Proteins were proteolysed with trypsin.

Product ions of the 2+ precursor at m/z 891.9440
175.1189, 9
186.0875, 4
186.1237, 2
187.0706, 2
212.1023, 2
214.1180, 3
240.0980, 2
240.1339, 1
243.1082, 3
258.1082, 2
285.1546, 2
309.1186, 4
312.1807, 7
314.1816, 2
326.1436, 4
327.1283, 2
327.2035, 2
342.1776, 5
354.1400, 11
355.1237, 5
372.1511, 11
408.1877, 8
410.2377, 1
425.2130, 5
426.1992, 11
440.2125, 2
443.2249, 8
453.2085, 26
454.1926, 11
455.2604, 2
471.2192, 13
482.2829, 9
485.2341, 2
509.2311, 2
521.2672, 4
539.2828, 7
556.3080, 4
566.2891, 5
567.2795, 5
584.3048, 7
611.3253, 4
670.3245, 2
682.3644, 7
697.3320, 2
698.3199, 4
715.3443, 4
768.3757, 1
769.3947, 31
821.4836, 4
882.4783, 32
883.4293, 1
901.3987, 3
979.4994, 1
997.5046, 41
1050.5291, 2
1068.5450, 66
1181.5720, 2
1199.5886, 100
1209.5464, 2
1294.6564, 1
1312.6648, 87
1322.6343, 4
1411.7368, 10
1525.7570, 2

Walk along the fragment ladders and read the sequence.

The 2+ precursor ion, m/z 891.9440, has neutral mass 1781.873 Da.

y ions, from the C-terminus, starting at water plus a proton (19.018):
y1 175.1189: +156.1011 = R
y2 312.1807: +137.0618 = H
y4 482.2829: +170.1022 = a gap consistent with A + V, or G + L/I
y5 611.3253: +129.0424 = E
y6 682.3644: +71.0391 = A
y7 769.3947: +87.0303 = S
y8 882.4783: +113.0836 = L/I
y9 997.5046: +115.0263 = D
y10 1068.5450: +71.0404 = A
y11 1199.5886: +131.0436 = M
y12 1312.6648: +113.0762 = L/I
y13 1411.7368: +99.0720 = V
The whole peptide (MH+) lies 371.14 above the last y ion, matching a stretch that the mass alone does not identify

From a start of one proton (1.007), the b ions read from the N-terminal end:
b ion 187.0706: +186.0633 = a gap consistent with W, or A + D, or E + G
b ion 258.1082: +71.0376 = A
b ion 372.1511: +114.0429 = N
b ion 471.2192: +99.0681 = V
b ion 584.3048: +113.0856 = L/I
b ion 715.3443: +131.0395 = M

Putting the steps together: {186.0633}ANVLMADLSAE{170.1022}HR. This is not a full sequence. Read L as L or I.

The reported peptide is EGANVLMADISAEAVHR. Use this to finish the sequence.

EG accounts for the 186.0633 gap (calc. 186.064).
AV accounts for the 170.1022 gap (calc. 170.106).
Its calculated mass is 1781.873 Da, and the precursor gives 1781.873.

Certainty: 99%
What each peak is:
* 175.1189 = y1
* 186.0875 = internal AN
* 186.1237 = internal NV-CO
* 187.0706 = b2
* 214.1180 = internal NV
* 240.0980 = b3-H2O
* 243.1082 = internal GAN
* 258.1082 = b3
* 285.1546 = internal ANV
* 312.1807 = y2
* 327.2035 = internal NVL
* 342.1776 = internal GANV
* 354.1400 = b4-H2O
* 355.1237 = b4-NH3
* 372.1511 = b4
* 443.2249 = a5
* 453.2085 = b5-H2O
* 454.1926 = b5-NH3
* 471.2192 = b5
* 482.2829 = y4
* 556.3080 = a6
* 566.2891 = b6-H2O
* 567.2795 = b6-NH3
* 584.3048 = b6
* 611.3253 = y5
* 682.3644 = y6
* 697.3320 = b7-H2O
* 698.3199 = b7-NH3
* 715.3443 = b7
* 768.3757 = b8-H2O
* 769.3947 = y7
* 882.4783 = y8
* 883.4293 = precursor-NH3^2
* 979.4994 = y9-H2O
* 997.5046 = y9
* 1050.5291 = y10-H2O
* 1068.5450 = y10
* 1181.5720 = y11-H2O
* 1199.5886 = y11
* 1294.6564 = y12-H2O
* 1312.6648 = y12
* 1411.7368 = y13